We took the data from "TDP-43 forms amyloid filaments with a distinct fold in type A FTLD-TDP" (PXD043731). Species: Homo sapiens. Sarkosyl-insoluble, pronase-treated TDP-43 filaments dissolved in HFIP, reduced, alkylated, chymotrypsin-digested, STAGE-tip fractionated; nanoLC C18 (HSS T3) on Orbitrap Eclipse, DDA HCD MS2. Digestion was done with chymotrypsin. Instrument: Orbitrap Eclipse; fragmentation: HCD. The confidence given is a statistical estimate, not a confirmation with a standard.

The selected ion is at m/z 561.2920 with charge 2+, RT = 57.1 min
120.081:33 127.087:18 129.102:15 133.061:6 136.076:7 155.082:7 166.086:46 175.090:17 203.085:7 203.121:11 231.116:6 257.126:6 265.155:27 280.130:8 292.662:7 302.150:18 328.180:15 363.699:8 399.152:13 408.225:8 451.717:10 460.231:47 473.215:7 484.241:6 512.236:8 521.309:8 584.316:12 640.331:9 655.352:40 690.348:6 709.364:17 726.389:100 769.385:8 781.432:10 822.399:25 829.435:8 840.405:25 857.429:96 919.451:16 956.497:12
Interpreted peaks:
m/z 120.081: immonium F
m/z 166.086: y1
m/z 175.090: internal AM-28
m/z 203.085: internal AM
m/z 203.121: internal MV-28
m/z 231.116: internal MV
m/z 257.126: internal NAA
m/z 265.155: y2
m/z 292.662: b5^2
m/z 328.180: b6^2
m/z 363.699: b7^2
m/z 584.316: b5
m/z 655.352: b6
m/z 709.364: b7-17
m/z 726.389: b7
m/z 829.435: a8
m/z 840.405: b8-17
m/z 857.429: b8
m/z 956.497: b9
Proposed sequence: KQNVNAAMVF, near certain
Molecular formula: C49H80N14O14S
Error: -0.4 ppm
Matched intensity: 65%
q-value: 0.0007
Protein: AP-2 complex subunit mu (AP2M1, Q96CW1)
Termini: one end was not made by the enzyme
Residues whose order the peaks leave open: K1-N5